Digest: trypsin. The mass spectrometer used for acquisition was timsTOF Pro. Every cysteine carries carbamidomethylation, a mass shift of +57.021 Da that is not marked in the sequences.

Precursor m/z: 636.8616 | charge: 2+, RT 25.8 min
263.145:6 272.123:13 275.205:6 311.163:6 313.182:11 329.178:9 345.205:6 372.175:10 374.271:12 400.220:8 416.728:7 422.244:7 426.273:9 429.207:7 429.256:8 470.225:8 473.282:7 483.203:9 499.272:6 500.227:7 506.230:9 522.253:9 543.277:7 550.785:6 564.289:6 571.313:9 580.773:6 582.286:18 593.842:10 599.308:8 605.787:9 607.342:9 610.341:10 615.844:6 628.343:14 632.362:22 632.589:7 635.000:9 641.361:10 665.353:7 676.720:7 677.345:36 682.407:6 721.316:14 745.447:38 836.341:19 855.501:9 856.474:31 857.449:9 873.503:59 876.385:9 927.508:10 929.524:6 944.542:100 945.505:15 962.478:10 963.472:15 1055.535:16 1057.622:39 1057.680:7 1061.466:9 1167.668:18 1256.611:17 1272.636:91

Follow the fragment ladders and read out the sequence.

Precursor record: m/z 636.8616 | charge 2+ | neutral mass 1271.709 Da.

y ladder (C-terminus first), start = water + proton (19.018):
y2 275.205: +256.187 = tentatively K + K
y3 374.271: +99.066 = V
y5 632.362: +258.091 = tentatively E + E
y6 745.447: +113.085 = L/I
y7 873.503: +128.056 = Q
y8 944.542: +71.039 = A
y9 1057.622: +113.080 = L/I
The last y ion falls 215.09 short of MH+, which corresponds to tentatively N + T, or Q + S, order unknown

b series (read from the N-terminus; start 1.007, a proton):
b 329.178: +328.171 = an open gap
b 400.220: +71.042 = A
b 641.361: +241.141 = tentatively L/I + Q, order unknown

Sequence with mass gaps: {215.09}LAQL{258.091}V{256.187}. Leu and Ile weigh the same, so both are written L.

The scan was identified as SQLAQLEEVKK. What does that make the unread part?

215.09: SQ, 215.091 by calculation
258.091: EE, 258.085 by calculation
256.187: KK, 256.190 by calculation
Whole peptide: calculated 1271.709 Da, measured 1271.709.

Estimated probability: 0.99
Peak labels: y2+ at 275.21; b3+ at 329.18; internal-LEE at 372.18; y3+ at 374.27; b4+ at 400.22; internal-LAQL at 426.27; parent-NH3++ at 628.34; y5+ at 632.36; b6+ at 641.36; y6+ at 745.45; y7-H2O+ at 855.50; y7-NH3+ at 856.47; y7+ at 873.50; y8-NH3+ at 927.51; y8+ at 944.54; y9+ at 1057.62; y10-H2O+ at 1167.67